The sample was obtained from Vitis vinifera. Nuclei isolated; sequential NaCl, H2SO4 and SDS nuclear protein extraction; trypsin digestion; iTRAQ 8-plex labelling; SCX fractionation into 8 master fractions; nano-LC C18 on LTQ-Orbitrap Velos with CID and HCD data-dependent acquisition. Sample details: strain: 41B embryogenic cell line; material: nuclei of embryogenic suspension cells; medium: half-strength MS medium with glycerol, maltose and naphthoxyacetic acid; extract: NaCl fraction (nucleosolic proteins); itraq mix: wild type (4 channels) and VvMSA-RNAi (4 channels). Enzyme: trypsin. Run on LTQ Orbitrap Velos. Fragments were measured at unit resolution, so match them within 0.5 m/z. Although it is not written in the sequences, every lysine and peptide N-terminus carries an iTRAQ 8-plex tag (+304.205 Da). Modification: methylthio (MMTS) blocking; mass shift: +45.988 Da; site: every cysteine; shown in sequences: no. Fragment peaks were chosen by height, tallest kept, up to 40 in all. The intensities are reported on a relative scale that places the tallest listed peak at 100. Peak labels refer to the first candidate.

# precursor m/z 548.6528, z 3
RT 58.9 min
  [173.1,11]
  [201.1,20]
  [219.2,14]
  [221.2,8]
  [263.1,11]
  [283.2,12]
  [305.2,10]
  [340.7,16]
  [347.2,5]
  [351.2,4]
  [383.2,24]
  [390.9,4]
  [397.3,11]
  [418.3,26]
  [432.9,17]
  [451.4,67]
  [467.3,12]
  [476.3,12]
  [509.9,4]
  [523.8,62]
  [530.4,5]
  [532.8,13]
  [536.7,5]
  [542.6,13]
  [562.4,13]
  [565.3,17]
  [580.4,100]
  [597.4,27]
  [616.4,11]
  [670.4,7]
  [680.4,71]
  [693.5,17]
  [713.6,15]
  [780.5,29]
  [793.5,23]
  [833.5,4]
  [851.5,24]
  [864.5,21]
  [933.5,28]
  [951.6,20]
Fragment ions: 580.4 [y2], 680.4 [b3], 451.4 [y1], 523.8 [b7-H2O²⁺], 780.5 [y4], 933.5 [b6-H2O], 597.4 [b8²⁺], 418.3 [b1], 851.5 [y5], 793.5 [b4], 864.5 [b5], 951.6 [b6], 693.5 [y3], 432.9 [b5²⁺], 565.3 [b2], 340.7 [b3²⁺], 542.6 [prec-H2O³⁺], 562.4 [y2-H2O], 532.8 [b7²⁺], 467.3 [b6-H2O²⁺], 476.3 [b6²⁺], 397.3 [b4²⁺], 347.2 [y3²⁺], 390.9 [y4²⁺], 833.5 [y5-H2O]
Possible identities:
1. IM[+15.9949]DIASLEK: 0.99
Modified residues: oxidation on M2 | Error: -3.6 ppm | Intensity explained: 80% | Bond coverage: 8 of 8 | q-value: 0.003 | Observed mass: 1642.937 Da | Order taken from the database: none